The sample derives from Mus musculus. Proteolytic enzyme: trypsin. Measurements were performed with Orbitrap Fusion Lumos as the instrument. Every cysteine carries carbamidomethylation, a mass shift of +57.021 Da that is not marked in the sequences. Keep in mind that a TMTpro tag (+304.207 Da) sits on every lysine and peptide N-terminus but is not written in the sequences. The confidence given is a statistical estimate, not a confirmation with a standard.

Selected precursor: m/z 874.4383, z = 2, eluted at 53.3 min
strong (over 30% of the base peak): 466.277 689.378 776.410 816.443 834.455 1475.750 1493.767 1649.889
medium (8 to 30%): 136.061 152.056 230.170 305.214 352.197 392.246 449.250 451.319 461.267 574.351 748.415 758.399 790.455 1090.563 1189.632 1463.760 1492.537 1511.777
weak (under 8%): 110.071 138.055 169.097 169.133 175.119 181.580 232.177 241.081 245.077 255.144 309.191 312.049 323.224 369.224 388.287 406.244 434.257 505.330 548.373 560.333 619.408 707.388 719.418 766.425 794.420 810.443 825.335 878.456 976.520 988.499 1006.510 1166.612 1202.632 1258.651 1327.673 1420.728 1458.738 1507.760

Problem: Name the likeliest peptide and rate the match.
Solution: SS[Phospho]VNGEAGPVPPPR
Certainty: very strong

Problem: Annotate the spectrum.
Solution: 466.277 y4, 305.214 cleaved tag, 392.246 b1, 790.455 y8, 449.250 y4-17, 1189.632 y12, 352.197 y3-17, 461.267 b2-98, 1090.563 y11, 719.418 y7, 175.119 y1, 1258.651 y13-98, 369.224 y3, 976.520 y10, 255.144 y2-17, 560.333 b3-98, 988.499 b8-98